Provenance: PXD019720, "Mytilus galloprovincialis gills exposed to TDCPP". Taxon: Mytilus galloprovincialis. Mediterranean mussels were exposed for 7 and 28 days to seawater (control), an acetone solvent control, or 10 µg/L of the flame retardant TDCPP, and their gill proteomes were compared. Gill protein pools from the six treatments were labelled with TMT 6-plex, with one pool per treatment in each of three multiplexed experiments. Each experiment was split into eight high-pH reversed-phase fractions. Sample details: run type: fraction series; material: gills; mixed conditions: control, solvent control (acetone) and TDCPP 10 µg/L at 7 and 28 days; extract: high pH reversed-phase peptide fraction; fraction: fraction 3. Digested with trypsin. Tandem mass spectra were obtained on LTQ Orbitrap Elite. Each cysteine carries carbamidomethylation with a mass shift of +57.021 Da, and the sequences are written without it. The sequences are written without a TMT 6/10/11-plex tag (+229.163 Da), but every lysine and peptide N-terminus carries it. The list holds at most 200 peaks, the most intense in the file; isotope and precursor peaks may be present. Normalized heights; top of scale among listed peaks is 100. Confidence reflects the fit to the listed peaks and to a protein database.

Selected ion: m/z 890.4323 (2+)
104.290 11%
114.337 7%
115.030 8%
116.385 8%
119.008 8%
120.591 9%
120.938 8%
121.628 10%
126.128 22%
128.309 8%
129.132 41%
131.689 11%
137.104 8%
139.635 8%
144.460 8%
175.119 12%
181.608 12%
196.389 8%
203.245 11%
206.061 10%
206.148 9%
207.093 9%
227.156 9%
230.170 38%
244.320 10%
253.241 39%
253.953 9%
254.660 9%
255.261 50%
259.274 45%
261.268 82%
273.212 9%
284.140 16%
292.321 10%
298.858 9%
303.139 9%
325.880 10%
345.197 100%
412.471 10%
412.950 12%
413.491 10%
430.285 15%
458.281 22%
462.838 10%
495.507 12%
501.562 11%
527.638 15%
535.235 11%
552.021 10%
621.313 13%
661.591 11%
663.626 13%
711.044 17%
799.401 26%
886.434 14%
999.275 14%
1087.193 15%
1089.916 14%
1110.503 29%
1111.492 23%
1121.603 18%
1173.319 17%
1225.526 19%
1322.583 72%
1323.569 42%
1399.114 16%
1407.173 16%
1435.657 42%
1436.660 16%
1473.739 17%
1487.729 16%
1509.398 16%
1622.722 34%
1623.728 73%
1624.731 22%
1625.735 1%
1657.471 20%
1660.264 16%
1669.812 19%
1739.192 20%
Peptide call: DIPDESICPWYR
Estimated probability: 99%
Molecular formula: C77[13C]4H119N18[15N]O24S | Precursor mass error: -0.0 ppm | Matched intensity: 31% | Protein match: Peptide chain release factor subunit 3 (MGAL_10B041254, A0A8B6GPZ6)
Interpreted peaks:
- 126.128: reporter ion
- 129.132: reporter ion
- 175.119: y1
- 230.170: whole tag
- 345.197: b1
- 430.285: a2
- 458.281: b2
- 621.313: y4
- 799.401: b5
- 886.434: b6
- 1110.503: y8
- 1225.526: y9
- 1322.583: y10
- 1435.657: y11
- 1436.660: y11 M+1